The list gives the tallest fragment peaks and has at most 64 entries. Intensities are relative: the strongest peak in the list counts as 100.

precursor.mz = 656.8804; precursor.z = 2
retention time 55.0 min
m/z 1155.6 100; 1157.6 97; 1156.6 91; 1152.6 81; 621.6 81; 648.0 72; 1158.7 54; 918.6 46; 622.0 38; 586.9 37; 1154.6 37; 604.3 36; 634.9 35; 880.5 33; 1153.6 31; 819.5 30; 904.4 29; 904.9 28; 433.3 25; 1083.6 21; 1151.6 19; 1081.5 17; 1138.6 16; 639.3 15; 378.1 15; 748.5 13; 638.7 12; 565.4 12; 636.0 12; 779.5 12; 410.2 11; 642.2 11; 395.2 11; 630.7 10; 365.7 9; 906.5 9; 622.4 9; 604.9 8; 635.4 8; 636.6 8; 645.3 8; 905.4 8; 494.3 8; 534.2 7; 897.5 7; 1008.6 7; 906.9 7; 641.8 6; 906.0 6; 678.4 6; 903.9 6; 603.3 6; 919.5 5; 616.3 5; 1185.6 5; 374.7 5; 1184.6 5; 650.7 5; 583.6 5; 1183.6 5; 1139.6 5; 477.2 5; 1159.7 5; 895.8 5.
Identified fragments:
378.1,y3-NH3
395.2,y3
433.3,b1
477.2,y4-NH3
494.3,y4
534.2,b2
565.4,y5
635.4,b3
648.0,precursor-H2O^2+
678.4,y6
748.5,b4
779.5,y7
819.5,b5
880.5,y8
918.6,b6
919.5,b6 M+1
1081.5,b7
1138.6,b8
1139.6,b8 M+1
Top candidate: [TMTpro]-QTTLAVYGR (99%)
Molecular formula: C52[13C]7H98N14[15N]2O17; Precursor error: -0.7 ppm; Bond coverage: 8 of 8; Taxon: Streptomyces formicae; Order not fixed by the main ion series: none

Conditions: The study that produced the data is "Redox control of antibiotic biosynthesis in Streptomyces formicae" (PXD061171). Species: Streptomyces formicae. Experimental condition: material: whole-cell biomass; medium: SFM agar; time: 5 days growth. Protease: trypsin. Fragment spectra were generated by CID and measured on Orbitrap Eclipse. MS2 resolution: low (0.5 m/z tolerance).